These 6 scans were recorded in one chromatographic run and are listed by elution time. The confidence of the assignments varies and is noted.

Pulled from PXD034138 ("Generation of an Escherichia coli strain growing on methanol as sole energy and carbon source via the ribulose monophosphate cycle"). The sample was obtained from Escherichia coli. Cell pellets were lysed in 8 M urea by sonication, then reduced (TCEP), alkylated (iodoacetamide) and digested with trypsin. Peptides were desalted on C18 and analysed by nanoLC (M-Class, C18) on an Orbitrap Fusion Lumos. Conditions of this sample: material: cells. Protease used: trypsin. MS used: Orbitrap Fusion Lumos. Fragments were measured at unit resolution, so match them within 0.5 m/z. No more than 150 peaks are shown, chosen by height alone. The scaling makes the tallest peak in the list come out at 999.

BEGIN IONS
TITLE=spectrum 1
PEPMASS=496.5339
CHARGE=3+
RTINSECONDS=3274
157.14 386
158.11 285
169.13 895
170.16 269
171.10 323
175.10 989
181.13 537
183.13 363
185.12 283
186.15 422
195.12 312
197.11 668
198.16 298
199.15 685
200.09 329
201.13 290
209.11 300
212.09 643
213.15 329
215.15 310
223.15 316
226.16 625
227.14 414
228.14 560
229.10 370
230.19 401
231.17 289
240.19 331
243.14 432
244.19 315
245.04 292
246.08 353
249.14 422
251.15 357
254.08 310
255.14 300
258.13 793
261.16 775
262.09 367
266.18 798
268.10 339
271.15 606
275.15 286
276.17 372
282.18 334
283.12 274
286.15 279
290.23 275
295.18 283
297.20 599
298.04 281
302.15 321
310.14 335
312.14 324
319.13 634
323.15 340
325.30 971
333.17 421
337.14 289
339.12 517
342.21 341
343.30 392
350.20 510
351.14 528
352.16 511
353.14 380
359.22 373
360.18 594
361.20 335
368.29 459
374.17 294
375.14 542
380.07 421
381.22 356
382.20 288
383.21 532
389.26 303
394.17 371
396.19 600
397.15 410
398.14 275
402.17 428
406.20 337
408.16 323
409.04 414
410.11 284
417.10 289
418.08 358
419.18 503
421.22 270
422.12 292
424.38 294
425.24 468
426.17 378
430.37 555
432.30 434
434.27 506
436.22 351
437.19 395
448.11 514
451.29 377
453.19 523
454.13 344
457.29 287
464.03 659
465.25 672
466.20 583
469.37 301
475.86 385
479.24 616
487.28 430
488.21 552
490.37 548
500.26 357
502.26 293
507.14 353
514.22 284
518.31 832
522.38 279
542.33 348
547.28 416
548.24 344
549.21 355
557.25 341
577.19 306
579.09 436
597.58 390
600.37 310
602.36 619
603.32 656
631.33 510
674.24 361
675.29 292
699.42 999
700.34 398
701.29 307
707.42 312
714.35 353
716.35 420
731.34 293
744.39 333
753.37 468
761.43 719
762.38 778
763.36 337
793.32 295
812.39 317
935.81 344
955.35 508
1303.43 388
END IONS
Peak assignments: no ion series assigned
Likeliest peptide: unknown

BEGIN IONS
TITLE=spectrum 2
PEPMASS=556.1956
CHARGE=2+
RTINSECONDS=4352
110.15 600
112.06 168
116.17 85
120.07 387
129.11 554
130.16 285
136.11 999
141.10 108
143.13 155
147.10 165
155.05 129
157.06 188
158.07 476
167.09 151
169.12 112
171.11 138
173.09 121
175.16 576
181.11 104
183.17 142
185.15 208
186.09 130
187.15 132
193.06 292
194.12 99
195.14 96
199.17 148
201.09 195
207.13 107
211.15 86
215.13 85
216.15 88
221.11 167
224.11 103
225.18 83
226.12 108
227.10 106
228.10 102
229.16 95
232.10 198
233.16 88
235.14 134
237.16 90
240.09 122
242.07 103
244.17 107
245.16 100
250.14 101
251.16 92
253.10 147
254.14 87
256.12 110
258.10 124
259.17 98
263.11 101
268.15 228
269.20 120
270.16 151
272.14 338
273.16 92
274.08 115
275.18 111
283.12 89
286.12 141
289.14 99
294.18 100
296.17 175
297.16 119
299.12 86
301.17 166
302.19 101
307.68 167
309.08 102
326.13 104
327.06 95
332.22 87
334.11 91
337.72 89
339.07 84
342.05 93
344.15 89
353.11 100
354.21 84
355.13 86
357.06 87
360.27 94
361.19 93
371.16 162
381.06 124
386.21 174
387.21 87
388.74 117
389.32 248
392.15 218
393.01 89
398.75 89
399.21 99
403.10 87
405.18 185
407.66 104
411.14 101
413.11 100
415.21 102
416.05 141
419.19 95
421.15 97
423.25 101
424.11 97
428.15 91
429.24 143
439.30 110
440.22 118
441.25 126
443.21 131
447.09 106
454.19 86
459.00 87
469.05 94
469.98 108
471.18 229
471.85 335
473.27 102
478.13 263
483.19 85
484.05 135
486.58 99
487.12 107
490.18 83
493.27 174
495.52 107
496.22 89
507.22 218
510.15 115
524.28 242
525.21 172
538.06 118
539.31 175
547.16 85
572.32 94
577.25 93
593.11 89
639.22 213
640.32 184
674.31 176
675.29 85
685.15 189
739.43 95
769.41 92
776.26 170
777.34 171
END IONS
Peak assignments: no ion series assigned
Likeliest peptide: unassigned

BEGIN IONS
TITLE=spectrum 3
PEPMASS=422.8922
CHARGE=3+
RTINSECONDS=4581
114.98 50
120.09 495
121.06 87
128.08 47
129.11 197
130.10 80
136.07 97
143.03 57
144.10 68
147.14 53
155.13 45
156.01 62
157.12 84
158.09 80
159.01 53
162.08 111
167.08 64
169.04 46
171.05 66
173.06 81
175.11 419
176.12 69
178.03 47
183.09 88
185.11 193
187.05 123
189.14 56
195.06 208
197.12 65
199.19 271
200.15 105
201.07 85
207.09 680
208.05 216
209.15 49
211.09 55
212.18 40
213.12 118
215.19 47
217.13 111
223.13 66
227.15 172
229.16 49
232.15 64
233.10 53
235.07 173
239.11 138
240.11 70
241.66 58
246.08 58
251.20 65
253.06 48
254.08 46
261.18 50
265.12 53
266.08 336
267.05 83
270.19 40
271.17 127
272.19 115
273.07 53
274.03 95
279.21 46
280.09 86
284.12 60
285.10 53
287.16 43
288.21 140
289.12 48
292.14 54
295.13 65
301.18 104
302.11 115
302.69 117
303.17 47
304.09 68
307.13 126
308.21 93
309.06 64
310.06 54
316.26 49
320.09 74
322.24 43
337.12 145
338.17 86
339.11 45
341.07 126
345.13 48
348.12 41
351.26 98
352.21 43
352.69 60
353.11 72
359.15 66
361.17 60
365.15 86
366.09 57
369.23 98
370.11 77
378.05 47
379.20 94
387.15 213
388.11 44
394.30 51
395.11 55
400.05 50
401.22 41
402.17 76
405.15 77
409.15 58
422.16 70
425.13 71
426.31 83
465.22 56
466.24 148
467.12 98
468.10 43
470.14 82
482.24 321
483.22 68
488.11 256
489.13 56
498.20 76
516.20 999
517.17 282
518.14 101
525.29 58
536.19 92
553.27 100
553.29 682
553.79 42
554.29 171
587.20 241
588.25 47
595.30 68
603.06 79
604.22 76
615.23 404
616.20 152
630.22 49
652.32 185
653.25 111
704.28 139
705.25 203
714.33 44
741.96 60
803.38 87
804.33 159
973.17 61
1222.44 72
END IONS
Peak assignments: no ion series assigned
Likeliest peptide: unassigned

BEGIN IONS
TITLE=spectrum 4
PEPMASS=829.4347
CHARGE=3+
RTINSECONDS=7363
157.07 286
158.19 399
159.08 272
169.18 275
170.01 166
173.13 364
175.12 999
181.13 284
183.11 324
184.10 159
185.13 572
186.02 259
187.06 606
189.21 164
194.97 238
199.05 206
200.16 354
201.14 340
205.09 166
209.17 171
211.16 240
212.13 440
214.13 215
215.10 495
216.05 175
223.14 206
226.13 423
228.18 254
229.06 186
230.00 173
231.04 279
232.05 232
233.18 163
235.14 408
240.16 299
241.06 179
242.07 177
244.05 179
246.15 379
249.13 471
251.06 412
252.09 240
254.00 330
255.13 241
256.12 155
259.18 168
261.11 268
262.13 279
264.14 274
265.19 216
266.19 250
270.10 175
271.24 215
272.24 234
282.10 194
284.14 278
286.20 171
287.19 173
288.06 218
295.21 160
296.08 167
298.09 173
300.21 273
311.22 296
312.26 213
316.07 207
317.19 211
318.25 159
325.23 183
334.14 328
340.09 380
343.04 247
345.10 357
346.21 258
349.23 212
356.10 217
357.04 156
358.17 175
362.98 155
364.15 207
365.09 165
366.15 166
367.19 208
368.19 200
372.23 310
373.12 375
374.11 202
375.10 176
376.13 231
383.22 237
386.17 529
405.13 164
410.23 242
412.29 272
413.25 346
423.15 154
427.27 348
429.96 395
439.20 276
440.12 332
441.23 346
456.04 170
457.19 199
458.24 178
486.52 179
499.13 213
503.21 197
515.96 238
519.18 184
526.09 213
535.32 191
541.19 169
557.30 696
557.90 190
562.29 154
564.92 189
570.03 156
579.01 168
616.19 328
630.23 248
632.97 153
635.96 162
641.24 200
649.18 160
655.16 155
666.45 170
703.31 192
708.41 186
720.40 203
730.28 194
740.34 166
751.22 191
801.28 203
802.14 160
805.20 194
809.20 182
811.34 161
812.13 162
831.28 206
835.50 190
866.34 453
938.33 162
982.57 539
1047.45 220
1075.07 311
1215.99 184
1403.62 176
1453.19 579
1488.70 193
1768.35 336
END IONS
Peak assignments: no ion series assigned
Likeliest peptide: none found

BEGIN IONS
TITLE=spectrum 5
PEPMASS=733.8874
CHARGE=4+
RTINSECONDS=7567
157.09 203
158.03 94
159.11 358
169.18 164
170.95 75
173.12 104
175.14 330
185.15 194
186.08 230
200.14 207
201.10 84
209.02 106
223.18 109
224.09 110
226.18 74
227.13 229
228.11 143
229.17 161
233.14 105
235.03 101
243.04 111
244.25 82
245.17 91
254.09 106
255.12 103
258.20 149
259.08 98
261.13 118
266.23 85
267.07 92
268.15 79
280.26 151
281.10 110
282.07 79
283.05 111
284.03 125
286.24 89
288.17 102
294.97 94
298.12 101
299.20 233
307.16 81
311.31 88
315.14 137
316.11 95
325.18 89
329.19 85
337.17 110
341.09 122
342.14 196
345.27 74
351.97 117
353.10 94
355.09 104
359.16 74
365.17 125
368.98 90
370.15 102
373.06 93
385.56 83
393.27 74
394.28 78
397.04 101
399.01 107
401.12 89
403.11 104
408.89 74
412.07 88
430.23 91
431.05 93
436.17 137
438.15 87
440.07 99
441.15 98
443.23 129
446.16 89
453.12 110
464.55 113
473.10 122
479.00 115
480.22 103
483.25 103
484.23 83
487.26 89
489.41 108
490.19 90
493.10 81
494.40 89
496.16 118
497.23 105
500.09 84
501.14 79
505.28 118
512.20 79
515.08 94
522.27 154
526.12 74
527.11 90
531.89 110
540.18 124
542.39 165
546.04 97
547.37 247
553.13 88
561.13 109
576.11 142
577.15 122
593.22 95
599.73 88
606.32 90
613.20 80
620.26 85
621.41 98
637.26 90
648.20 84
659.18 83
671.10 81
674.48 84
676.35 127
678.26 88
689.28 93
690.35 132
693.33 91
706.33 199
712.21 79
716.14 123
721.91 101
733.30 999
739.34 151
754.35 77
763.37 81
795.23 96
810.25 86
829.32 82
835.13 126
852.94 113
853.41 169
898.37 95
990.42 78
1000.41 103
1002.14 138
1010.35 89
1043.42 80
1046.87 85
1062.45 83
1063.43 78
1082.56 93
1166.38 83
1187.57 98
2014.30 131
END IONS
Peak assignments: no ion series assigned
Likeliest peptide: no reliable match

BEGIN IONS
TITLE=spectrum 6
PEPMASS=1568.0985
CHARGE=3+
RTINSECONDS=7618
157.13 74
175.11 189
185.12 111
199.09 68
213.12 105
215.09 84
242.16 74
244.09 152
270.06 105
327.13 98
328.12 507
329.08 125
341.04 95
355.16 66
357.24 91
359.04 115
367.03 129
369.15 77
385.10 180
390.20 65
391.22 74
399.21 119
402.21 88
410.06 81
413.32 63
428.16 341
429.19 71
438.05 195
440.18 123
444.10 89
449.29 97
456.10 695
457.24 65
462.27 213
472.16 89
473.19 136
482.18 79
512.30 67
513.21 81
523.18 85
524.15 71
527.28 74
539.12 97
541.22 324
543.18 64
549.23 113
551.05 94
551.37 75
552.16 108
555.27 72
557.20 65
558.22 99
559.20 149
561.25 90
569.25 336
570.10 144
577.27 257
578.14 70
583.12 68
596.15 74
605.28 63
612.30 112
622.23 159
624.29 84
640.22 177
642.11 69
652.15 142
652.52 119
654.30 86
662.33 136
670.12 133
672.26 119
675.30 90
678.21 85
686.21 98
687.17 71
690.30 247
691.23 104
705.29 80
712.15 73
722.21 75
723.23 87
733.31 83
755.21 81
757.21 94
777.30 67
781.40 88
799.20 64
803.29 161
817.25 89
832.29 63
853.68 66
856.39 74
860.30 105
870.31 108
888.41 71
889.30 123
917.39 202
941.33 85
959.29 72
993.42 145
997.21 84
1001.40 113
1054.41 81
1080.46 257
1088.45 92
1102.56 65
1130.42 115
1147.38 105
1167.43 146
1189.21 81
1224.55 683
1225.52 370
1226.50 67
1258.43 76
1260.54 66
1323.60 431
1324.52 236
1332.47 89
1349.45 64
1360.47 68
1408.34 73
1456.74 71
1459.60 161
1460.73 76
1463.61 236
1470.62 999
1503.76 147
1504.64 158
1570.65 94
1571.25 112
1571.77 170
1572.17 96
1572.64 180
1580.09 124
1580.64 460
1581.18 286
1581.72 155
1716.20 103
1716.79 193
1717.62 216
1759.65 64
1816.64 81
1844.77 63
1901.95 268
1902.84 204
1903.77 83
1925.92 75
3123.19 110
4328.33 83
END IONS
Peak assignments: no ion series assigned
Likeliest peptide: none found